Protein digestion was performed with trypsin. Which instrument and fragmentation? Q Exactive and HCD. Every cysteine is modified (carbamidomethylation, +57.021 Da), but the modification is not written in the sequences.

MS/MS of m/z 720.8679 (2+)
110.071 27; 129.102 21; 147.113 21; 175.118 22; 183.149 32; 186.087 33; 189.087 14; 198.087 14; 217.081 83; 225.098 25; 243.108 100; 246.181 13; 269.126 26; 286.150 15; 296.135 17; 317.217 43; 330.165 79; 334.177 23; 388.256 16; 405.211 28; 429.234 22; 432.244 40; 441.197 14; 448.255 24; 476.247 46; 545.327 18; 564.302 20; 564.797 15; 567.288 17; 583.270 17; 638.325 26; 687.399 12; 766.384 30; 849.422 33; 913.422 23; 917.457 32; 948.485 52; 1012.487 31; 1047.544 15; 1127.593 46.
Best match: SELVVM(ox)QASGFTR, probability 90%
Modifications: oxidation on M6 | Precursor error: +9.3 ppm | Matched intensity: 36% | Bonds covered: 8 of 12 | Observed mass: 1439.721 Da | Order not shown by the fragments: S1-E2, S9-T12
Fragment annotation: 175.12 is y1; 189.09 is a2; 217.08 is b2; 330.17 is b3; 429.23 is b4; 567.29 is y5; 638.33 is y6; 766.38 is y7; 849.42 is y8-CH4SO; 913.42 is y8; 948.49 is y9-CH4SO; 1012.49 is y9